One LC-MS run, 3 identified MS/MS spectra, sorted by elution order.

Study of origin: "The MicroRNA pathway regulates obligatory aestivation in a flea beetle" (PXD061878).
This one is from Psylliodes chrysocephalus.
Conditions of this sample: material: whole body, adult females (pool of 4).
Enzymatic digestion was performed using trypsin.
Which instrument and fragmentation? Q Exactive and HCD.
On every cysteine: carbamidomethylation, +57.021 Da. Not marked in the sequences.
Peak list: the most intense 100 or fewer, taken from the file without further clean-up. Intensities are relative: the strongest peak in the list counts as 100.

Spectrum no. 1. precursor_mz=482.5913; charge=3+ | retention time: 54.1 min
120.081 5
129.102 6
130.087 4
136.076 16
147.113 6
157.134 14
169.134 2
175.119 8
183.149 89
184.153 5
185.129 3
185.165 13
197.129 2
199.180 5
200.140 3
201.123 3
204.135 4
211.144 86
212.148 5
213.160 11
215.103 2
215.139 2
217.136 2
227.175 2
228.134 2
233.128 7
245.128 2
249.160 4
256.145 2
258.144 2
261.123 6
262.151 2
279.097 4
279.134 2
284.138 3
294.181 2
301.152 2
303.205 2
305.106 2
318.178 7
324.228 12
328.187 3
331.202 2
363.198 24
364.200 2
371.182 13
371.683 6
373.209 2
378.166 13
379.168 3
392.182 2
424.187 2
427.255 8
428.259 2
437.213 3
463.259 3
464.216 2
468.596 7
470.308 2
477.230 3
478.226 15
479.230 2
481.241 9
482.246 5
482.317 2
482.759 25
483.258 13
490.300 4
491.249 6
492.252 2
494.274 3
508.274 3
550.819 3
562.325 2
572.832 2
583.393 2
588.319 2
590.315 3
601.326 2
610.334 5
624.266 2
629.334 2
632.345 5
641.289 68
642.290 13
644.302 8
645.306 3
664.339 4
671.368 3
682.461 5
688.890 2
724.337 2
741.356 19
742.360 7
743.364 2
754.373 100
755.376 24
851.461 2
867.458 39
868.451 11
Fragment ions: 741.356 (y6), 136.076 (Imm-Y), 185.165 (a2), 371.182 (y6(2+)), 213.160 (b2), 644.302 (y5), 427.255 (b4), 318.178 (y3), 742.360 (y6 13C), 147.113 (y1), 371.683 (y6(2+) 13C), 129.102 (y1-H2O), 130.087 (y1-NH3), 204.135 (y2), 645.306 (y5 13C), 590.315 (b5), 562.325 (a5), 743.364 (y6 13C2), 301.152 (y3-NH3), 464.216 (y4-NH3), 428.259 (b4 13C)
Suggested sequence: VIVDYIPYYNGK selected as M+2 [near certain, 99%]
Molecular formula: C70H102N14O19; Bond coverage: 8 of 11; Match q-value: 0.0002; Species: Psylliodes chrysocephalus; Observed mass: 1444.752 Da (M+2 peak)

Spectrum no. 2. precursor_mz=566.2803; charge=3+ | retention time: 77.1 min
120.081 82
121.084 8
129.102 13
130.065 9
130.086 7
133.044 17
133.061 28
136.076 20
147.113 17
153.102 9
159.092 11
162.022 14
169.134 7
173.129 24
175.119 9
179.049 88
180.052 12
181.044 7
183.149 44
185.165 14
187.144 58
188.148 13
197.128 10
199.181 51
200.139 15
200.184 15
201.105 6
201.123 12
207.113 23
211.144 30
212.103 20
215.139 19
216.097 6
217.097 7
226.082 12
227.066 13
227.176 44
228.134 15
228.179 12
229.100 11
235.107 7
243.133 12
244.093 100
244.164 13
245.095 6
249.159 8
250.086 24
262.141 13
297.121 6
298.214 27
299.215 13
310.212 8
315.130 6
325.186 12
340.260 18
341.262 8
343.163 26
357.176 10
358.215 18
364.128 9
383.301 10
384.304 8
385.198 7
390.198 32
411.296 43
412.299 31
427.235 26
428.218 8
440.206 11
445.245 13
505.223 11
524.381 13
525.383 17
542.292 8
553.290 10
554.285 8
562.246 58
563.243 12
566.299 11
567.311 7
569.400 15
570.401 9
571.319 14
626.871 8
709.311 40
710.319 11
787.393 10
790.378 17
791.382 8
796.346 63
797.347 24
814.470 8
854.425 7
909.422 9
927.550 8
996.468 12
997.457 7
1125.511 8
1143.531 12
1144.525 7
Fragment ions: 244.093 (b2), 120.081 (Imm-F), 796.346 (y8), 562.246 (y6), 709.311 (y7), 390.198 (y4), 343.163 (b3), 797.347 (y8 13C), 358.215 (int PIF), 147.113 (y1), 445.245 (int PIFS), 129.102 (y1-H2O), 262.141 (y2), 227.066 (b2-NH3), 996.468 (y10), 1143.531 (y11), 325.186 (int QVP), 226.082 (b2-H2O), 710.319 (y7 13C), 505.223 (y5), 440.206 (b4), 553.290 (b5), 787.393 (b7), 909.422 (y9), 121.084 (Imm-F 13C), 310.212 (int VPI), 1125.511 (y11-H2O), 130.086 (y1-NH3), 1144.525 (y11 13C), 245.095 (b2 13C), 216.097 (a2)
Suggested sequence: DQVPIFSLSFGDGADK selected as M+1 [near certain, 99%]
Molecular formula: C76H114N18O26; Bond coverage: 13 of 15; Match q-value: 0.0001; Species: Psylliodes chrysocephalus; Observed mass: 1695.819 Da (M+1 peak)

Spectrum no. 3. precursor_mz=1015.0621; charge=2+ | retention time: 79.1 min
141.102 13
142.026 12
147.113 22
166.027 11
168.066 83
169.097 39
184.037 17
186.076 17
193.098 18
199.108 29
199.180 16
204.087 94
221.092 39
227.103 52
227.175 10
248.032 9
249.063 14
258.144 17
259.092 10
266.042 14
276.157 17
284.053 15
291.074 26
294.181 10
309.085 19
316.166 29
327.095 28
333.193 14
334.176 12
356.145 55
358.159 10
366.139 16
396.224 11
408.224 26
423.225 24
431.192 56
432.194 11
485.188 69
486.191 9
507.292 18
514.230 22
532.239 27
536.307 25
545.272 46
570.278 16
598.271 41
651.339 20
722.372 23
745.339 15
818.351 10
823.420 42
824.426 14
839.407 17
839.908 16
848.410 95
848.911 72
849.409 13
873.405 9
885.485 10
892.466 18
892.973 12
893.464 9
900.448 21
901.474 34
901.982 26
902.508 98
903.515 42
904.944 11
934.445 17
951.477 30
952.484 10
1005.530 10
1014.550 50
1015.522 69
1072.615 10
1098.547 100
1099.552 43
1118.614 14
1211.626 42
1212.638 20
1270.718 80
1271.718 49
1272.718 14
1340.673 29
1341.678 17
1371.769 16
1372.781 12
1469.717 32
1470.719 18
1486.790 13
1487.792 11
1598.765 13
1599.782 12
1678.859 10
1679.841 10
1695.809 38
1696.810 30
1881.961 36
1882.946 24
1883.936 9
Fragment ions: 902.508 (y8), 1270.718 (y12), 1271.718 (y12 13C), 903.515 (y8 13C), 901.474 (y17(2+)), 408.224 (y3), 901.982 (y17(2+) 13C), 147.113 (y1), 892.466 (y17-H2O(2+)), 507.292 (y4), 199.180 (a2), 1371.769 (y13), 1272.718 (y12 13C2), 1486.790 (y14), 892.973 (y17-H2O(2+) 13C), 1372.781 (y13 13C), 1487.792 (y14 13C), 1072.615 (y10), 885.485 (y8-NH3), 227.175 (b2), 294.181 (y2)
Suggested sequence: LLPAFDTPTGIPNALVNFK selected as M+1 [near certain, 99%]
Molecular formula: C96H150N22O26; Bond coverage: 10 of 18; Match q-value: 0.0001; Species: Psylliodes chrysocephalus; Observed mass: 2028.110 Da (M+1 peak)